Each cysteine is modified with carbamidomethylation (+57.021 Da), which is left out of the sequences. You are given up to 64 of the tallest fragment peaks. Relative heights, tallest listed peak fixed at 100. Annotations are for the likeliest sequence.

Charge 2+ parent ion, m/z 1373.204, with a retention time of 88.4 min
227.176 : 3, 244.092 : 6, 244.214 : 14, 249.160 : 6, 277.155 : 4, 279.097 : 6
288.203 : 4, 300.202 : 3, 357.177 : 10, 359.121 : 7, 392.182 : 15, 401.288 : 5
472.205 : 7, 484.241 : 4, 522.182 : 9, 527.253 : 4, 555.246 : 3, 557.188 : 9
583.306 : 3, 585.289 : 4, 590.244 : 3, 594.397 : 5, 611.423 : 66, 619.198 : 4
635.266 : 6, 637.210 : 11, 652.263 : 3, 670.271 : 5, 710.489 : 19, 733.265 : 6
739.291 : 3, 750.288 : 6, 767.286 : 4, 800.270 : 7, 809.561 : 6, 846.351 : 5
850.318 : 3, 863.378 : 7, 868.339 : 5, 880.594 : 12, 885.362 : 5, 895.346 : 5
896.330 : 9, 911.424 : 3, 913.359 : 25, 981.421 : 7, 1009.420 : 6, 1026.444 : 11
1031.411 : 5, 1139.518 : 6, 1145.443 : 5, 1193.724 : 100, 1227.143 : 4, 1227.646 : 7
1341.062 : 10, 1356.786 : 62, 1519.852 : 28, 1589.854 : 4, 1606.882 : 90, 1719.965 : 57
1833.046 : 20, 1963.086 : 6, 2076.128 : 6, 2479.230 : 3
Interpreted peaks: 227.176 = II internal, 244.092 = NE internal, 249.160 = a2, 277.155 = b2, 279.097 = YD internal, 288.203 = y2, 357.177 = NEI internal, 359.121 = DNE internal, 392.182 = b3, 401.288 = y3, 472.205 = DNEI internal, 484.241 = PSEAV internal, 522.182 = YDNE internal, 527.253 = a4, 555.246 = b4, 557.188 = YDYD internal, 583.306 = PSEAVV internal, 594.397 = y5-NH3, 611.423 = y5, 652.263 = b5-H2O, 670.271 = b5, 710.489 = y6, 767.286 = b6-NH3, 809.561 = y7, 880.594 = y8, 885.362 = a7, 895.346 = b7-H2O, 896.330 = b7-NH3, 913.359 = b7, 1009.420 = b8-NH3, 1026.444 = b8, 1139.518 = b9, 1193.724 = y11, 1356.786 = y12, 1519.852 = y13, 1589.854 = y14-NH3, 1606.882 = y14, 1719.965 = y15, 1833.046 = y16, 2076.128 = y18
Match: LYDYDNEIISYYPSEAVVPIILR, 99%
Monoisotopic mass: 2744.3949 Da; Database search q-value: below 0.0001; Protein match: THO complex subunitTHOC2 C-terminal domain-containing protein (EHI_052850, C4M3S4); Residues: 53-75; Organism: Entamoeba histolytica

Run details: Organism of origin: Entamoeba histolytica HM-1:IMSS. Experimental condition: strain: HM-1:IMSS; material: trophozoites; genotype: empty vector (pEhEx-HA mock); treatment: DSP crosslinking; medium: BIS medium; extract: anti-HA co-immunoprecipitation eluate. Enzyme: trypsin. Instrument: Orbitrap Fusion Lumos.